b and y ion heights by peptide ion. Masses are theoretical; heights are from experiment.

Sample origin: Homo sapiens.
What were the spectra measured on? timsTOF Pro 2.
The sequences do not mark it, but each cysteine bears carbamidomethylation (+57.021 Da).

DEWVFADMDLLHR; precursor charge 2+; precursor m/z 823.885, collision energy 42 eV
425.2619 70 y3+
431.1561 60 b3+
530.2245 39 b4+
653.3729 53 y5+
677.2930 46 b5+
784.4134 98 y6+
899.4404 100 y7+
970.4775 77 y8+
1117.5459 23 y9+
1216.6143 69 y10+

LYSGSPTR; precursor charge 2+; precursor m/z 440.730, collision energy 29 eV
277.1547 10 b2+
364.1867 19 b3+
460.2514 41 y4+
517.2729 31 y5+
604.3049 100 y6+
605.2930 33 b6+
767.3682 36 y7+

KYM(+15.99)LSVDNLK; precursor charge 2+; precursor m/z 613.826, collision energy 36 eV
374.2398 66 y3+
489.2667 57 y4+
552.2850 42 b4+
588.3351 42 y5+
639.3171 44 b5+
675.3672 60 y6+
788.4512 100 y7+
853.4124 54 b7+
967.4553 18 b8+
1080.5394 17 b9+
1098.5499 76 y9+

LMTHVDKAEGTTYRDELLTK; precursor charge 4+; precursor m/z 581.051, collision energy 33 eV
248.1605 57 y2+
346.1795 16 b3+
361.2445 54 y3+
448.7366 53 b8++
582.3068 7 b5+
603.3712 35 y5+
620.3326 100 y10++
648.8433 67 y11++
697.3338 32 b6+
713.3646 56 y12++
724.3480 27 b13++
748.8832 50 y13++
825.4287 55 b7+
859.9120 39 b15++
870.4442 53 y15++
896.4658 59 b8+
919.9783 86 y16++
924.4333 68 b16++
980.9753 41 b17++
988.5078 38 y17++
1037.5626 17 y8+
1284.6252 30 b12+
1296.6794 36 y11+
1496.7592 43 y13+

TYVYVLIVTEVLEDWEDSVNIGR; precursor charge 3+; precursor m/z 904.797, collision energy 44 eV
364.1867 89 b3+
459.2674 77 y4+
527.2500 80 b4+
538.2620 68 y9++
626.3184 100 b5+
645.3679 26 y6+
760.3948 25 y7+
1075.5167 99 y9+
1190.5437 11 y10+

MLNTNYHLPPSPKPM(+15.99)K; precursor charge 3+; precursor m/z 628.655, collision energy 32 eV
294.1482 70 y2+
391.2010 21 y3+
449.2468 55 y8++
494.2395 46 b8++
574.3182 59 y10++
737.3287 15 b6+
763.3952 44 y13++
800.4335 44 y7+
820.4167 47 y14++
874.3876 7 b7+
876.9587 57 y15++
897.4863 100 y8+
987.4717 26 b8+
1010.5703 11 y9+

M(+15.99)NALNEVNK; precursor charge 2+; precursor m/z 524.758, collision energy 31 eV
261.1557 57 y2+
333.1227 31 b3+
360.2242 40 y3+
446.2068 37 b4+
489.2667 45 y4+
560.2497 38 b5+
603.3097 30 y5+
689.2923 41 b6+
716.3937 100 y6+
787.4308 29 y7+
901.4738 44 y8+

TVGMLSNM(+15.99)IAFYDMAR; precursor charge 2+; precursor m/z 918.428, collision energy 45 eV
377.1966 47 y3+
389.1853 100 b4+
492.2235 19 y4+
502.2694 34 b5+
655.2868 41 y5+
802.3552 29 y6+
850.3798 40 b8+
873.3923 41 y7+
986.4764 34 y8+
1034.5009 44 b10+
1133.5118 44 y9+
1247.5547 15 y10+
1334.5868 15 y11+
1447.6708 29 y12+
1459.6595 17 b13+